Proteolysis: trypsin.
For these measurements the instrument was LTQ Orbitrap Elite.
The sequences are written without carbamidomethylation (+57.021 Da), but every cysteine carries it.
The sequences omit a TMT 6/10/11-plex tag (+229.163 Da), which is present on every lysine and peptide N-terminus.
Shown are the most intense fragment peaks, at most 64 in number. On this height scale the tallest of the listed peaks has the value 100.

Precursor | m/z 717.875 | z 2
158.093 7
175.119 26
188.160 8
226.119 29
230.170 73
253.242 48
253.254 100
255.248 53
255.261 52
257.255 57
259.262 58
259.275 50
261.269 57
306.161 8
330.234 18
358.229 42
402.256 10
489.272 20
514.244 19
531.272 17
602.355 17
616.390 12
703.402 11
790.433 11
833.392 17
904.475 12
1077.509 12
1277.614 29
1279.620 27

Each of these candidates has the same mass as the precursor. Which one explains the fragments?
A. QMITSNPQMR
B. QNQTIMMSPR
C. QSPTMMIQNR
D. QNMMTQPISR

Best fit: A
Counting the matched b and y ions gives 11 for A, 3 for B, 3 for C and 3 for D.

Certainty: 0.99
Peak annotations:
- 158.093: y1-NH3
- 175.119: y1
- 230.170: cleaved tag
- 306.161: y2
- 330.234: a1
- 358.229: b1
- 489.272: b2
- 514.244: y4-NH3
- 531.272: y4
- 602.355: b3
- 703.402: b4
- 790.433: b5
- 833.392: y7
- 904.475: b6
- 1077.509: y9